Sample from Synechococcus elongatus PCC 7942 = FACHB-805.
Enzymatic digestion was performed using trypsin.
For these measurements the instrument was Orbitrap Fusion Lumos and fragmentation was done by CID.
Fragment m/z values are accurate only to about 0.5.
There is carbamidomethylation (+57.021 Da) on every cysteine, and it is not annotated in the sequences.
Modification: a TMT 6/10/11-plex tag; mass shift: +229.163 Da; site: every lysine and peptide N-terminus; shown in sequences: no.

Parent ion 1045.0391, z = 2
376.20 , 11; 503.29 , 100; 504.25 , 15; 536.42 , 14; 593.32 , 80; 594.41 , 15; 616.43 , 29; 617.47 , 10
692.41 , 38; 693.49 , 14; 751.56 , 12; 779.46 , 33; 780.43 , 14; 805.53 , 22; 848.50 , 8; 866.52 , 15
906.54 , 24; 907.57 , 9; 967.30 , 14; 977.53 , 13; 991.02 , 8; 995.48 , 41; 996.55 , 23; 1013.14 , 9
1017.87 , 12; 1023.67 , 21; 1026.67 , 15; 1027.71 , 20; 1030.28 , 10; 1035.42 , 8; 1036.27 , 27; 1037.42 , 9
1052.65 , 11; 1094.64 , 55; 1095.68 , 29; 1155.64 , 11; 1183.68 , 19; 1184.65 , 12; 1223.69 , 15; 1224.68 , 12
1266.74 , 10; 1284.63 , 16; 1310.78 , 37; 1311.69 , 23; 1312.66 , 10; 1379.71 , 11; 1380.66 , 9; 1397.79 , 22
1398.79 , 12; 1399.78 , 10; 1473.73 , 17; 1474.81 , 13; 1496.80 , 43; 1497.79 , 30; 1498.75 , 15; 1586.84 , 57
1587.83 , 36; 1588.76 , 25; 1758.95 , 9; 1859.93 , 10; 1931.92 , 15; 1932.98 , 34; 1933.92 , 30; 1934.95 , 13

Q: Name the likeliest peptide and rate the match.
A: TGDLYSEGMTLVGCK [0.99]

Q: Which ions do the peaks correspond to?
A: 376.20 [y1+]; 503.29 [b3+]; 504.25 [b3+ isotope]; 536.42 [y2+]; 593.32 [y3+]; 594.41 [y3+ isotope]; 616.43 [b4+]; 617.47 [b4+ isotope]; 692.41 [y4+]; 693.49 [y4+ isotope]; 751.56 [a5+]; 779.46 [b5+]; 780.43 [b5+ isotope]; 805.53 [y5+]; 848.50 [b6-H2O+]; 866.52 [b6+]; 906.54 [y6+]; 907.57 [y6+ isotope]; 977.53 [b7-H2O+]; 995.48 [b7+]; 996.55 [b7+ isotope]; 1035.42 [b8-NH3+]; 1036.27 [parent-H2O++]; 1052.65 [b8+]; 1094.64 [y8+]; 1095.68 [y8+ isotope]; 1155.64 [a9+]; 1183.68 [b9+]; 1184.65 [b9+ isotope]; 1223.69 [y9+]; 1224.68 [y9+ isotope]; 1284.63 [b10+]; 1310.78 [y10+]; 1311.69 [y10+ isotope]; 1379.71 [b11-H2O+]; 1380.66 [b11-H2O+ isotope]; 1397.79 [b11+]; 1398.79 [b11+ isotope]; 1473.73 [y11+]; 1474.81 [y11+ isotope]; 1496.80 [b12+]; 1497.79 [b12+ isotope]; 1586.84 [y12+]; 1587.83 [y12+ isotope]; 1758.95 [y14+]

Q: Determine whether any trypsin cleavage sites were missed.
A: Missed cleavages: none.

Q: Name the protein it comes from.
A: 3-isopropylmalate dehydrogenase (leuB, Q31N34), residues 335 to 349.

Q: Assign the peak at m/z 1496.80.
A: m/z 1496.80 is assigned as b12+, that is, the first 12 residues (TGDLYSEGMTLV), charge 1+.

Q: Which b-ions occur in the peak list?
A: b3, b4, b5, b6, b7, b8, b9, b10, b11 and b12.